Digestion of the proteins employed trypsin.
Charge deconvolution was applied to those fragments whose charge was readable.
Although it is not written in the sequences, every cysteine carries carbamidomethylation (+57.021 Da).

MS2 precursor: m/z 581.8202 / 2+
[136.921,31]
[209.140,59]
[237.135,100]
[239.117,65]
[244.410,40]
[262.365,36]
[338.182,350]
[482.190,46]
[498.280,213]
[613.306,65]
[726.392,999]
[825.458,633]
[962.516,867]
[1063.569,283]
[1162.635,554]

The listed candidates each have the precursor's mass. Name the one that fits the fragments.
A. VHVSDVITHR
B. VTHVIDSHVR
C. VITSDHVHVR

VTHVIDSHVR, choice B. The matched b and y ions number 2 for A, 7 for B and 1 for C.

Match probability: 99%
Fragment assignments:
- 209.14: internal HV-28
- 237.14: internal HV
- 239.12: internal TH
- 338.18: b_3
- 498.28: y_4
- 613.31: y_5
- 726.39: y_6
- 825.46: y_7
- 962.52: y_8
- 1063.57: y_9
- 1162.64: p